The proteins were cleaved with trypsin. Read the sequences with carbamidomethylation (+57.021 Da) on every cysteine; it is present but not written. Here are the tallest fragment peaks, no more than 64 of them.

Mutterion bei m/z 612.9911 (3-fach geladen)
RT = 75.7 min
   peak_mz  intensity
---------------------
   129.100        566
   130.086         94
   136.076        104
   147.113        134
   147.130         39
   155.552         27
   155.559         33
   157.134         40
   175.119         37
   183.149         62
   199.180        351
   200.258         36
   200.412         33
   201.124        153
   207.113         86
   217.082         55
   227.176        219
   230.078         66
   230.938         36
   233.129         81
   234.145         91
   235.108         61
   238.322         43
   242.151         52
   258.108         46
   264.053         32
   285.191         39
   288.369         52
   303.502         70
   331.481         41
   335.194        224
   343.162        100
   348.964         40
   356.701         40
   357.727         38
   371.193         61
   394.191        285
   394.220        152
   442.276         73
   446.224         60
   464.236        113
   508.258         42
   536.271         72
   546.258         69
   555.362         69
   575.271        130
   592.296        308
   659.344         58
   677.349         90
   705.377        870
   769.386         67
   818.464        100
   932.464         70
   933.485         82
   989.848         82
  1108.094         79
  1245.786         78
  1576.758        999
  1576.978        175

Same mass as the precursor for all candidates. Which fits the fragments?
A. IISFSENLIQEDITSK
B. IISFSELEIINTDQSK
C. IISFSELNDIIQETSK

Option: C; peptide: IISFSELNDIIQETSK. Matches (b and y ions) = 6 for A, 4 for B and 10 for C.

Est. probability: 99%
What each peak is:
y1 147.113
y2 234.145
y3 335.194
y4 464.236
y5 592.296
y6 705.377
y7 818.464
y8 933.485
b2 227.176
b6 677.349
y1-NH3 130.086
y4-H2O 446.224
y5-NH3 575.271
b6-H2O 659.344
a2 199.180
int(LND) 343.162
int(IQE) 371.193